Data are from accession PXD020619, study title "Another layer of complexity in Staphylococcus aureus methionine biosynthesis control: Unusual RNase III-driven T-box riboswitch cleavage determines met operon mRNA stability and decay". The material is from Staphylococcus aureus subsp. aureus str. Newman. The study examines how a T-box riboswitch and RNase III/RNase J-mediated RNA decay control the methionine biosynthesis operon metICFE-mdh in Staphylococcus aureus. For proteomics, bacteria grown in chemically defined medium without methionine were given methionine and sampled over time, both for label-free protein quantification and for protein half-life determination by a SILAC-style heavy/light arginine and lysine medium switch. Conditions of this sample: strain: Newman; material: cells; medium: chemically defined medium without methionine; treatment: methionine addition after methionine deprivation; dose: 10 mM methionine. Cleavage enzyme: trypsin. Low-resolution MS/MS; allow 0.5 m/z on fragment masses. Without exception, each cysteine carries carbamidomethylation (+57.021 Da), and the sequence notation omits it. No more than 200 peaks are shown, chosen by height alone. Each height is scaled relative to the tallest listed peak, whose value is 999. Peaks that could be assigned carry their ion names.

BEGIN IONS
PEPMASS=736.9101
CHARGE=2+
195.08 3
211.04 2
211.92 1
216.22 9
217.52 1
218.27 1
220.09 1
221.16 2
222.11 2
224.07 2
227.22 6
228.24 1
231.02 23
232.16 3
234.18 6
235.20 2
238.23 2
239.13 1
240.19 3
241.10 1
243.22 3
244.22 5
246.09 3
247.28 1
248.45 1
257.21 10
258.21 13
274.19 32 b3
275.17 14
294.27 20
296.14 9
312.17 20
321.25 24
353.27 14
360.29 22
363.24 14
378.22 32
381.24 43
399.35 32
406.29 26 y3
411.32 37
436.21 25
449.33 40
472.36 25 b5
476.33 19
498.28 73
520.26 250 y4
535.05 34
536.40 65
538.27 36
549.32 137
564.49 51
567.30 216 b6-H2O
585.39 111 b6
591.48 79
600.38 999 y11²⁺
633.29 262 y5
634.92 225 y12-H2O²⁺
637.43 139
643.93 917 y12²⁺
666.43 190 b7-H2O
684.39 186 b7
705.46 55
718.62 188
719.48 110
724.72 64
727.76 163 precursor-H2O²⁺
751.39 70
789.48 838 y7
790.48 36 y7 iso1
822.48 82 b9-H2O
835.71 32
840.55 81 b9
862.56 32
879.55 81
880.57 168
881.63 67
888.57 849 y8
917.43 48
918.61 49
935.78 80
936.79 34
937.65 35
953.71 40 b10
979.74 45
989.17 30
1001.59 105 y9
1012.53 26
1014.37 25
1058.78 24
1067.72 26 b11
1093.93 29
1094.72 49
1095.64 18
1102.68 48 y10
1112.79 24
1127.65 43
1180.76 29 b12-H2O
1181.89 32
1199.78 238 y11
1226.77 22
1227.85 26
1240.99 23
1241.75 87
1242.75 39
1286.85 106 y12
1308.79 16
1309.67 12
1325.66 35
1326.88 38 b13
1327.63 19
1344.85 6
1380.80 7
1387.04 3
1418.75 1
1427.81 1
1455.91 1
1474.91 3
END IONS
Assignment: SVSPTIVGVINMQK (secure, 99%)
Mods: none
Molecular formula: C64H113N17O20S
Share of listed intensity explained: 68%
Bond coverage: 10 of 13
Protein's organism: Staphylococcus aureus
Measured neutral mass: 1471.806 Da
Residues the ladder does not order: S1-V2, G8-V9, M12-Q13